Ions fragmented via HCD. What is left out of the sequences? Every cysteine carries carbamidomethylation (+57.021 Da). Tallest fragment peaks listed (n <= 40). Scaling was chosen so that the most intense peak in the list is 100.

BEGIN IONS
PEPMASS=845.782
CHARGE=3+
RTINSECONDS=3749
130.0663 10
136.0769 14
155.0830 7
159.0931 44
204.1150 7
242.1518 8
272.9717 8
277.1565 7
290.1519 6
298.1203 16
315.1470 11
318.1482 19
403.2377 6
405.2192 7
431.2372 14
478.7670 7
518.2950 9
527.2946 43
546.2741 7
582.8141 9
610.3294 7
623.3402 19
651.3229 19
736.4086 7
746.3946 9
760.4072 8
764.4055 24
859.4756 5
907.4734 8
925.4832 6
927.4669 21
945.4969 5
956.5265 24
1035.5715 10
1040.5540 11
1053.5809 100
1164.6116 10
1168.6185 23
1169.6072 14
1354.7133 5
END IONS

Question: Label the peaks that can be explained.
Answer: y4 (546.2741), y6 (746.3946), y7 (859.4756), y8 (956.5265), y8^2+ (478.7670), y9 (1053.5809), y9^2+ (527.2946), b2 (155.0830), b3 (318.1482), b4 (431.2372), b6 (651.3229), b7 (764.4055), b8 (927.4669), b9 (1040.5540), b10 (1168.6185), b11 (1354.7133), y2-17 (277.1565), y9-18 (1035.5715), y9-18^2+ (518.2950), y10-17 (1164.6116), y10-17^2+ (582.8141), a3 (290.1519), a4 (403.2377), a7 (736.4086), internal LQ (242.1518), internal QW (315.1470), internal YLQ (405.2192), imm. Y (136.0769), imm. W (159.0931)

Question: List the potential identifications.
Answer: PGYLGYLYLQWQPPLSLDHFK
Confidence: 99%
Competing matches: none

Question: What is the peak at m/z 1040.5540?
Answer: That peak, m/z 1040.5540, is b9: the first 9 residues (PGYLGYLYL), charge 1+.

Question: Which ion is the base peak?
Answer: m/z 1053.5809 is labelled y9, which refers to the last 9 residues (PPLSLDHFK), charge 1+.

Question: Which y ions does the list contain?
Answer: y4, y6, y7, y8 and y9.

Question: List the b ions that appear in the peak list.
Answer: b2, b3, b4, b6, b7, b8, b9, b10 and b11.